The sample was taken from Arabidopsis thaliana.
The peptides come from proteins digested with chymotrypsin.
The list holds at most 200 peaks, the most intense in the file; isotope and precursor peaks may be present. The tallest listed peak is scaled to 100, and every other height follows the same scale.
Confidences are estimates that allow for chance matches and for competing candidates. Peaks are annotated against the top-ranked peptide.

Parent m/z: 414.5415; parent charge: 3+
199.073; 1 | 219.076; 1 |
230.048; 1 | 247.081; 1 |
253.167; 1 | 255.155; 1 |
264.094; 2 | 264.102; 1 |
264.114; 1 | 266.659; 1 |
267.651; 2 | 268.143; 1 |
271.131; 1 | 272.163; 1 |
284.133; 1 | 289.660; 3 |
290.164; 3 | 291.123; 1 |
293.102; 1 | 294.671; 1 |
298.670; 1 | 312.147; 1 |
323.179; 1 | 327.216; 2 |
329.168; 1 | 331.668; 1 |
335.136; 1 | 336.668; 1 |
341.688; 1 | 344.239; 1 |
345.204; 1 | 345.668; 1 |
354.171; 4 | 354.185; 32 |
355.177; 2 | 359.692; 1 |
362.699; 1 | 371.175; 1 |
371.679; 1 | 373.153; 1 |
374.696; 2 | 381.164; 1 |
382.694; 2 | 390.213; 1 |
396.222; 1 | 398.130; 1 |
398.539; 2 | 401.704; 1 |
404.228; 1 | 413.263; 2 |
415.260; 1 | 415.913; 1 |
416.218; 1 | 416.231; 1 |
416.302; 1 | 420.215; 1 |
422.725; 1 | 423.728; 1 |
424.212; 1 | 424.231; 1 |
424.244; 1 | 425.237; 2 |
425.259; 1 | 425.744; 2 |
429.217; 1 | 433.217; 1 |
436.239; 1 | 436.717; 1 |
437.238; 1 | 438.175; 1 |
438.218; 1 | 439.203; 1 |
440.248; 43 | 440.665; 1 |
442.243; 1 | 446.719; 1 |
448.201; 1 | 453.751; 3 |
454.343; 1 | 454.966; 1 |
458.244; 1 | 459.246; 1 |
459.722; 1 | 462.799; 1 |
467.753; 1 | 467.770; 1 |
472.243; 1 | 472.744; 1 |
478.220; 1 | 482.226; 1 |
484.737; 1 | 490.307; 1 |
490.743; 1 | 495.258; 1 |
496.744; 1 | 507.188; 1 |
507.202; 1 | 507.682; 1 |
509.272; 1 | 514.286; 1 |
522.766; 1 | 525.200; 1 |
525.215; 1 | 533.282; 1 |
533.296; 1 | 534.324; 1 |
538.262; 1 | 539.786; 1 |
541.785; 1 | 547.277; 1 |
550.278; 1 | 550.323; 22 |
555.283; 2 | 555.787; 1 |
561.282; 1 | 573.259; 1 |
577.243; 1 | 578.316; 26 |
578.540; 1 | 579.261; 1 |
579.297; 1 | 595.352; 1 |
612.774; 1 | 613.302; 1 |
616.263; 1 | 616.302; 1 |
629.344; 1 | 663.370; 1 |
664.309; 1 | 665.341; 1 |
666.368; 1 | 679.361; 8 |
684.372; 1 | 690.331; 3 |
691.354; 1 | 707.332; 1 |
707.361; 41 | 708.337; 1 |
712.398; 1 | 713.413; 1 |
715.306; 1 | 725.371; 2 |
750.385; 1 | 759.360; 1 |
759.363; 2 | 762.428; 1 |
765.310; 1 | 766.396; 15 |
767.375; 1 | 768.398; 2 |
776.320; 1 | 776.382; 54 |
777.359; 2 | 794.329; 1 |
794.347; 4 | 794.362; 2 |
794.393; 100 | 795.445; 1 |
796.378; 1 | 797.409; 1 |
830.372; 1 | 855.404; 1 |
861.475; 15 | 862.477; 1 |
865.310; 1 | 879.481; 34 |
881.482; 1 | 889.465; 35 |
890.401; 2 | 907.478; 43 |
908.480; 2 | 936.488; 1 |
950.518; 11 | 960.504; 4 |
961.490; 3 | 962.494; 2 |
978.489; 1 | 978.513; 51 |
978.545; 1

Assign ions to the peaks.
253.167 = b2-NH3; 264.102 = y2; 272.163 = internal-SLA; 289.660 = b5^2; 327.216 = b3; 335.136 = y3; 345.668 = b6-NH3^2; 354.185 = b6^2; 424.231 = b4-NH3; 438.175 = internal-GNHE; 550.323 = a5; 555.283 = b10^2; 555.787 = b10^2 13C; 561.282 = b5-NH3; 578.316 = b5; 664.309 = y6; 690.331 = b6-NH3; 707.361 = b6; 766.396 = a7; 776.382 = b7-H2O; 777.359 = b7-NH3; 794.393 = b7; 879.481 = a8; 889.465 = b8-H2O; 907.478 = b8; 908.480 = b8 13C; 950.518 = a9; 960.504 = b9-H2O; 961.490 = b9-NH3; 962.494 = b9-NH3 13C; 978.513 = b9

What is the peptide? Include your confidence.
IRGNHESLAMN
Certainty: 99%

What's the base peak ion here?
You are looking at b7 at m/z 794.393, which corresponds to the first 7 residues (IRGNHES), charge 1+.